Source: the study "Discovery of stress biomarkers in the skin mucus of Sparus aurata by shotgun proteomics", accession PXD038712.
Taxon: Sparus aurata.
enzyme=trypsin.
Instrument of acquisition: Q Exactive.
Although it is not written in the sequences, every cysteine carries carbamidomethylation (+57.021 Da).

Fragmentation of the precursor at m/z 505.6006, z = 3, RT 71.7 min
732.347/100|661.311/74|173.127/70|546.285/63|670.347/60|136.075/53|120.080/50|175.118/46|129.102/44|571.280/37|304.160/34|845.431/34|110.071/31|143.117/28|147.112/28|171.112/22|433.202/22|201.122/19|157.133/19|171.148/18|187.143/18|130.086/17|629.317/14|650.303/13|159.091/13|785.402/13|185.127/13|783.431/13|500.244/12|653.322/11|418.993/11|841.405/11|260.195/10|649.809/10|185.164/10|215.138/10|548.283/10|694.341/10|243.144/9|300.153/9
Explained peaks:
y1	175.12
y2	304.16
y3	433.20
y4	546.29
y5	661.31
y6	732.35
y7	845.43
b2	243.14
b4	500.24
b5	571.28
b6	670.35
b7	783.43
b6-NH3	653.32
AV-CO internal	143.12
IA-CO internal	157.13
AV internal	171.11
IA internal	185.13
EAV internal	300.15
Leading candidate: NKQEAVIADLEER
Assignment confidence: very high, 99%
Modified residues: none
Chemical formula: C63H107N19O24
Monoisotopic mass: 1513.7736 Da
Share of listed intensity explained: 56%
Taxon: Sparus aurata
Order not shown by the fragments: N1-K2, Q3-E4